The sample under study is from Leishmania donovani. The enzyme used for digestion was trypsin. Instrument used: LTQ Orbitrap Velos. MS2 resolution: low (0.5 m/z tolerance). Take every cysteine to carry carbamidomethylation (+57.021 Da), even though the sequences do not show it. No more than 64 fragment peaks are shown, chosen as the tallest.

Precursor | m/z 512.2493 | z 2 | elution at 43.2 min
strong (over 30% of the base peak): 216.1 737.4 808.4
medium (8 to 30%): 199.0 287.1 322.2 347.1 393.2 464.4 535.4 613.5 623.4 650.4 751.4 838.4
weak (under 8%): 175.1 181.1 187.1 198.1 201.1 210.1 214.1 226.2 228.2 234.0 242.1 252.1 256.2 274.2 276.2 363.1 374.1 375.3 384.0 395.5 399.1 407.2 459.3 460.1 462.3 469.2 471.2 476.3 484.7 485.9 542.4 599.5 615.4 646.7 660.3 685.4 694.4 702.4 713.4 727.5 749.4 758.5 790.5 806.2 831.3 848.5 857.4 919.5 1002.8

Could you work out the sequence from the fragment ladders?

The precursor has m/z 512.2493 and charge 2+, which gives a neutral mass of 1022.484 Da.

y ladder, starting at 19.018 for water plus a proton, read from the C-terminus:
y1 175.1: +156.1 = R
y2 322.2: +147.1 = F
y3 393.2: +71.0 = A
y4 464.4: +71.2 = A
y5 535.4: +71.0 = A
y6 650.4: +115.0 = D
y7 737.4: +87.0 = S
y8 808.4: +71.0 = A
From the end of the y ladder to the whole peptide (MH+): 215.1 = possibly K/Q + S, or N + T (order not shown)

The b series is read from the N-terminus and starts from a proton (1.007):
b2 216.1: +215.1 = possibly K/Q + S, or N + T (order not shown)
b3 287.1: +71.0 = A
b4 374.1: +87.0 = S
b? 702.4: +328.3 = an unresolved gap
Step from the final b ion to the whole peptide (MH+ - H2O): 303.1 = possibly F + R, or M(+15.99) + R (order not shown)

That gives [gap 215.1]ASDAAAFR; these steps do not settle the rest.

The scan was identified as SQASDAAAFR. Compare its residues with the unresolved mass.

215.1 = SQ (calculated 215.091)
Whole peptide: calculated 1022.478 Da, measured 1022.484.

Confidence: confident, 99%
Annotated peaks: 175.1: y1; 322.2: y2; 393.2: y3; 464.4: y4; 535.4: y5; 650.4: y6; 737.4: y7; 808.4: y8; 216.1: b2; 287.1: b3; 374.1: b4; 702.4: b8; 919.5: y9-NH3; 198.1: b2-H2O; 199.0: b2-NH3; 471.2: b5-H2O; 685.4: b8-NH3; 831.3: b9-H2O